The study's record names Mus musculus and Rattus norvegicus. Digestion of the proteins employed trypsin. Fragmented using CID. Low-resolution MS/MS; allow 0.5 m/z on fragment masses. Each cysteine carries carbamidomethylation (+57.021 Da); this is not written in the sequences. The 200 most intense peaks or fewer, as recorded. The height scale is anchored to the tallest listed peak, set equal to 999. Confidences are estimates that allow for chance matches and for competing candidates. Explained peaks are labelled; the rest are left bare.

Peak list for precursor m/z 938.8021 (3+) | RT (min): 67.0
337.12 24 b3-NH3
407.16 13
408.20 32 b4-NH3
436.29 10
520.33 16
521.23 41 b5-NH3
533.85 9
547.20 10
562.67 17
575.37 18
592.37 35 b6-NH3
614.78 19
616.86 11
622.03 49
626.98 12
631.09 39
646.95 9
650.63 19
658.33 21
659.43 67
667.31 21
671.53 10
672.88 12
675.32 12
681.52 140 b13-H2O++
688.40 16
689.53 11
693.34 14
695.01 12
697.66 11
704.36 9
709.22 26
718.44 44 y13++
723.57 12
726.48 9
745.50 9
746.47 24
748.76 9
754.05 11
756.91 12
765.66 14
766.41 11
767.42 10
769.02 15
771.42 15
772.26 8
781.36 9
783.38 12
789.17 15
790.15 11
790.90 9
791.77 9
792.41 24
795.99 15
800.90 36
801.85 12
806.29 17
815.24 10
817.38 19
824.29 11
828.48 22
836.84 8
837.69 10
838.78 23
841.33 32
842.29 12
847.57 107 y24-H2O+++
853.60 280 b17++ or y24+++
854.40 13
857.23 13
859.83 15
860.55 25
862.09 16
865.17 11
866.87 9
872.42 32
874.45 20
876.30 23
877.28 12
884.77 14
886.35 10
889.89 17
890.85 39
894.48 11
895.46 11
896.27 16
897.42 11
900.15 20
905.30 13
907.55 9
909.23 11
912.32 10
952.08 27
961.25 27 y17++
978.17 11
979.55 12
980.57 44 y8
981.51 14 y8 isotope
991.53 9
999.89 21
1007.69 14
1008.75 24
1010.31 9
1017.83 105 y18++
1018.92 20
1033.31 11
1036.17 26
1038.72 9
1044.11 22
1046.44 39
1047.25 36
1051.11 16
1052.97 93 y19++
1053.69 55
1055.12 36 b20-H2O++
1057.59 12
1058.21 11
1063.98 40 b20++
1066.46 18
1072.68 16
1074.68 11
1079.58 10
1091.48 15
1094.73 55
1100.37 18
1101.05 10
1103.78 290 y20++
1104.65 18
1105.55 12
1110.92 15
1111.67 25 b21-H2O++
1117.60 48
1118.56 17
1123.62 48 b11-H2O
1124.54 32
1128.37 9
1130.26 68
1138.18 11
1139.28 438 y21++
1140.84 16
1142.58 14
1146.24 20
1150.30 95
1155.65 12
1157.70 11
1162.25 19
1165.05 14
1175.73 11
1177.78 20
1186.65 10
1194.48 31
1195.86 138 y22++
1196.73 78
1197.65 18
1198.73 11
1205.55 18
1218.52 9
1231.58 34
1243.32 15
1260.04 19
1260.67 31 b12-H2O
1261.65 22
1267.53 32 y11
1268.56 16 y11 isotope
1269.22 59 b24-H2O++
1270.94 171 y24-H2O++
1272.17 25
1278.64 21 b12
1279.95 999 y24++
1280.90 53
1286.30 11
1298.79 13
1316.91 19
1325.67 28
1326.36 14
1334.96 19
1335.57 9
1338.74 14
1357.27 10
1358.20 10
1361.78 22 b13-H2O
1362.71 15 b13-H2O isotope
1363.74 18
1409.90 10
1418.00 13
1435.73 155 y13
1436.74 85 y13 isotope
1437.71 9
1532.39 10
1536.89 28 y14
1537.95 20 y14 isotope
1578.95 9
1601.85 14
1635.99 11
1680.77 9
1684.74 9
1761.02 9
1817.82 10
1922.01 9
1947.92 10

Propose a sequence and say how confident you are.
QQPALATALCSHTPAASEYELSLDLK
Probability correct: 99%

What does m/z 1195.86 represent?
m/z 1195.86 is labelled y22++, which refers to the last 22 residues (LATALCSHTPAASEYELSLDLK), charge 2+.

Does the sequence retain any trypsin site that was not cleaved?
None.